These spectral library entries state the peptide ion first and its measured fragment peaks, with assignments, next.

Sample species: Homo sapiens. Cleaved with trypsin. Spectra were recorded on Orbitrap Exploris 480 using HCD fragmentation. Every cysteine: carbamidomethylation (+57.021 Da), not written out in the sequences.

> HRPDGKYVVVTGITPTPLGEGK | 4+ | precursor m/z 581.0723
add_peak(165.004, 0.69)
add_peak(171.113, 0.21)
add_peak(173.129, 0.23)
add_peak(175.119, 0.39)
add_peak(183.015, 0.09)
add_peak(183.113, 0.08)
add_peak(185.165, 0.07)
add_peak(187.108, 0.10) "y2-NH3"
add_peak(187.144, 0.13)
add_peak(199.108, 0.18)
add_peak(199.181, 0.08)
add_peak(200.140, 0.13)
add_peak(201.124, 0.20)
add_peak(204.135, 0.13) "y2"
add_peak(206.096, 0.10)
add_peak(215.140, 0.12)
add_peak(223.063, 0.15)
add_peak(224.041, 0.32)
add_peak(228.135, 0.12)
add_peak(230.078, 0.12)
add_peak(237.025, 0.17)
add_peak(239.041, 0.13)
add_peak(246.157, 0.09)
add_peak(255.036, 1.00)
add_peak(255.637, 0.07)
add_peak(256.064, 0.14)
add_peak(257.032, 0.09)
add_peak(273.047, 0.15)
add_peak(294.167, 0.10) "b2"
add_peak(296.062, 0.08)
add_peak(300.672, 0.18) "y6++"
add_peak(303.177, 0.12)
add_peak(311.173, 0.07)
add_peak(347.204, 0.08)
add_peak(363.142, 0.13)
add_peak(371.727, 0.07)
add_peak(390.717, 0.07) "y8-H2O++"
add_peak(399.722, 0.53) "y8++"
add_peak(408.162, 0.08)
add_peak(410.720, 0.86)
add_peak(416.263, 0.13)
add_peak(427.716, 0.08) "b7++"
add_peak(437.240, 0.08) "b12+++"
add_peak(438.073, 0.07)
add_peak(450.247, 0.18) "y9++"
add_peak(454.238, 0.07)
add_peak(456.294, 0.12)
add_peak(465.603, 0.07)
add_peak(465.937, 0.09)
add_peak(475.268, 0.08)
add_peak(477.253, 0.11) "b8++"
add_peak(479.200, 0.08)
add_peak(481.255, 0.13)
add_peak(502.613, 0.09)
add_peak(506.249, 0.10) "b4"
add_peak(508.617, 0.41) "b14+++"
add_peak(508.951, 0.43) "b14+++ M+1"
add_peak(510.268, 0.37)
add_peak(526.786, 0.12) "b9++"
add_peak(532.288, 0.08)
add_peak(564.258, 0.07)
add_peak(571.800, 0.17)
add_peak(572.291, 0.22)
add_peak(574.938, 0.07)
add_peak(575.270, 0.15)
add_peak(576.284, 0.08)
add_peak(576.321, 0.10) "b10++"
add_peak(576.566, 0.17) "prec-H2O++++"
add_peak(576.820, 0.53) "prec-NH3++++"
add_peak(577.071, 0.24) "prec-NH3++++ M+1"
add_peak(584.213, 0.07)
add_peak(600.336, 0.61) "y6"
add_peak(600.373, 0.21)
add_peak(605.820, 0.14)
add_peak(612.832, 0.09)
add_peak(646.349, 0.08) "b12-H2O++"
add_peak(655.354, 0.58) "b12++"
add_peak(662.364, 0.14)
add_peak(666.358, 0.12)
add_peak(672.373, 0.08)
add_peak(697.899, 0.11)
add_peak(701.385, 0.17) "y7"
add_peak(711.367, 0.11)
add_peak(711.896, 0.48) "b13++"
add_peak(723.379, 0.34)
add_peak(734.436, 0.14)
add_peak(736.389, 0.11)
add_peak(742.446, 0.11)
add_peak(744.439, 0.09)
add_peak(748.331, 0.10)
add_peak(762.422, 0.32) "b14++"
add_peak(762.921, 0.36) "b14++ M+1"
add_peak(770.416, 0.09)
add_peak(780.425, 0.12) "y8-H2O"
add_peak(798.436, 0.78) "y8"
add_peak(820.433, 0.32)
add_peak(824.442, 0.09)
add_peak(854.474, 0.08)
add_peak(899.484, 0.15) "y9"
add_peak(922.487, 0.25)
Conf.: 99%